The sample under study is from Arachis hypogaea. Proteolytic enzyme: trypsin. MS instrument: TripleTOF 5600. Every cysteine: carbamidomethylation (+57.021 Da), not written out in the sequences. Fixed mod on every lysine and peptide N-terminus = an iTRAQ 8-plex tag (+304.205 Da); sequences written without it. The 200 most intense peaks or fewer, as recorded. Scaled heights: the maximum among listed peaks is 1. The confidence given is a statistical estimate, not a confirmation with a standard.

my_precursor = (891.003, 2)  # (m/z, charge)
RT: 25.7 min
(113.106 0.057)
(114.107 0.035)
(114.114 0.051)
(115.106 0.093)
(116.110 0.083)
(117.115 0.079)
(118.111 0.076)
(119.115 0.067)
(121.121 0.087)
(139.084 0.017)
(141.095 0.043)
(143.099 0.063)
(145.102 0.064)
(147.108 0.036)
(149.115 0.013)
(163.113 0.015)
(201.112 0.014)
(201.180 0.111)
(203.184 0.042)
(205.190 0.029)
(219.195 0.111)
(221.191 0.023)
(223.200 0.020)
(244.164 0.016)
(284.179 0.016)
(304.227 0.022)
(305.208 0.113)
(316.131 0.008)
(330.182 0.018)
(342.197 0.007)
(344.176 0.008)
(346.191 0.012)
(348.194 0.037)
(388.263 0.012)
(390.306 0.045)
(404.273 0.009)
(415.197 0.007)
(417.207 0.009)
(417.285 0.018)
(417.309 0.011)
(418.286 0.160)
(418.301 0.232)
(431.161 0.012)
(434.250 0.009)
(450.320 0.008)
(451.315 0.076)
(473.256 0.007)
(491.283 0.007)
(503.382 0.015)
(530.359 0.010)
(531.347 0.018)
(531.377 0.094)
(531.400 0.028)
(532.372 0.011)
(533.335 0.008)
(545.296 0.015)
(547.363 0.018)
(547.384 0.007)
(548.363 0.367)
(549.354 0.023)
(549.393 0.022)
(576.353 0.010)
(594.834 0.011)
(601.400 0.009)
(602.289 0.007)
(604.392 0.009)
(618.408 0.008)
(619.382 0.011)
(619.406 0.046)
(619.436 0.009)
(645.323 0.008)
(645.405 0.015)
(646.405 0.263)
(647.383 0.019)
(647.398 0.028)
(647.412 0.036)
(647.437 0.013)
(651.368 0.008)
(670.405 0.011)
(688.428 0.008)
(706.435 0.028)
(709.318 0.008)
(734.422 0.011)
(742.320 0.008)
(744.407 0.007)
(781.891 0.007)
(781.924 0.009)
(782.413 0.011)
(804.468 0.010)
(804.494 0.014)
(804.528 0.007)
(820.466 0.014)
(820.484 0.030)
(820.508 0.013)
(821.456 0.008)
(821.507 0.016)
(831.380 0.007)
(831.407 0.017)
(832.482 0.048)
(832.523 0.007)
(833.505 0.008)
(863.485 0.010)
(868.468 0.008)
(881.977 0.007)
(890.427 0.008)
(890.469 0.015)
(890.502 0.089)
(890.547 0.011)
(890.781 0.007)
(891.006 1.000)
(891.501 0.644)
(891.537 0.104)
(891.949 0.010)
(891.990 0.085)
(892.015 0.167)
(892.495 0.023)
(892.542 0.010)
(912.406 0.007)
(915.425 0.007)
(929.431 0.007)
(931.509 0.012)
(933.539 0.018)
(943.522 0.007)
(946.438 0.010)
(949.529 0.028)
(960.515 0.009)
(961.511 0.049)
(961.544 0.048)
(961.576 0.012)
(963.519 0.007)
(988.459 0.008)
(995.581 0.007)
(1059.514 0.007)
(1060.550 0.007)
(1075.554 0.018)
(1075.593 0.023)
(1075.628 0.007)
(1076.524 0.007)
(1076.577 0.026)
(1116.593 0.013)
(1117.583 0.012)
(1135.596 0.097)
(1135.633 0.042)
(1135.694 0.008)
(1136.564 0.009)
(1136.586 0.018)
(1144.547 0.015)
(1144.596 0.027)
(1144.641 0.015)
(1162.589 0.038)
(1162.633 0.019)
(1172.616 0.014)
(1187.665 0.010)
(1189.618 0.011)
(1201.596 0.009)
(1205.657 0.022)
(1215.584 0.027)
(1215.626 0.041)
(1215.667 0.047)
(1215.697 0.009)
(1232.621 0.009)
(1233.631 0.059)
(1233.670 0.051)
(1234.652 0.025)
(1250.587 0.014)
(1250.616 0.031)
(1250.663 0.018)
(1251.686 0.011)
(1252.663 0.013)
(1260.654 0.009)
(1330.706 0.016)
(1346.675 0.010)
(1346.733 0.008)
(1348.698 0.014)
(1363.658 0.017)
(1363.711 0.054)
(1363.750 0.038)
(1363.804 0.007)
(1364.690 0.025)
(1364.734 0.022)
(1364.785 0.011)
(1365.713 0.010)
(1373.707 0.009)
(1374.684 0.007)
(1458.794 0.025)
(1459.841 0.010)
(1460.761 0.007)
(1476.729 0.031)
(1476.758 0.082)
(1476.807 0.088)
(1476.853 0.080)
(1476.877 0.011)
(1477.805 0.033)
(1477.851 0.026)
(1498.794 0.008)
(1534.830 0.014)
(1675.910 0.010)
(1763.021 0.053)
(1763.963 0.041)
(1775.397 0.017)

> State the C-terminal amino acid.
That is lysine (K).

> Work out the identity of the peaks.
  891.01 parent(2+)
  891.50 parent(2+) iso1
  548.36 y2
  646.41 b3
  418.30 b1
  305.21 intact tag
  1135.60 y7
  531.38 b2
  115.11 reporter
  121.12 reporter
  116.11 reporter
  117.12 reporter
  118.11 reporter
  451.32 y1
  119.12 reporter
  1233.63 b8
  113.11 reporter
  1363.71 y9
  114.11 reporter
  961.54 b5
  832.48 b4
  619.41 y3
  390.31 a1
  1215.63 b8-H2O
  1162.59 b7
  647.41 b3 iso1
  114.11 reporter
  1250.62 y8
  820.48 y5
  949.53 y6
  706.44 y4
  1144.60 b7-H2O
  1075.55 b6
  531.35 y2-NH3
  1330.71 b9
  503.38 a2
  931.51 y6-H2O
  530.36 y2-H2O
  1346.68 y9-NH3
  1232.62 y8-H2O
  618.41 a3
  688.43 y4-H2O
  943.52 b5-H2O
  415.20 internal IDW

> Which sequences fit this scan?
IIDWENSAPK
Estimated probability: 99%

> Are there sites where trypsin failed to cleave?
Missed cleavages: none.

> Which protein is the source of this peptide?
Aconitate hydratase (Ahy_Scaffold1g107159, A0A444WUR2), residues 69 to 78.

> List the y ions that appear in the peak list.
y1, y2, y3, y4, y5, y6, y7, y8 and y9.